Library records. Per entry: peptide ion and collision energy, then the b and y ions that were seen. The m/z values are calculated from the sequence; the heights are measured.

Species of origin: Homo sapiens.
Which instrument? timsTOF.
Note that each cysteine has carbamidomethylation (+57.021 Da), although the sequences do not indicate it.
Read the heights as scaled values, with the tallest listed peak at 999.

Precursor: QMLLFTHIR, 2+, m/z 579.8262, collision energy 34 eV
260.106 320 b2
373.190 266 b3
425.262 131 y3
526.310 509 y4
673.378 999 y5
786.462 708 y6
871.449 144 b7
899.546 365 y7
1030.587 269 y8

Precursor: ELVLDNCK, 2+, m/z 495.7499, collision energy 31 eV
243.134 101 b2
307.143 145 y2
342.202 91 b3
421.186 248 y3
455.286 13 b4
536.213 663 y4
649.297 999 y5
748.366 570 y6
861.450 135 y7

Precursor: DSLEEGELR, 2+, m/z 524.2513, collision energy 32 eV
288.203 255 y2
316.150 76 b3
417.246 76 y3
445.193 145 b4
474.267 502 y4
574.235 212 b5
603.310 533 y5
631.257 163 b6
732.352 999 y6
845.436 158 y7

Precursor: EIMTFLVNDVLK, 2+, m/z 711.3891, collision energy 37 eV
243.134 999 b2
588.335 746 y5
622.291 569 b5
687.404 683 y6
800.488 923 y7
947.556 291 y8
1048.604 645 y9
1162.581 645 b10
1179.644 607 y10

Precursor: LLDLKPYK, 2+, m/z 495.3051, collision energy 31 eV
310.176 346 y2
342.202 295 b3
407.229 999 y3
535.324 873 y4
648.408 452 y5
680.434 264 b6
763.435 698 y6
843.497 170 b7
876.519 69 y7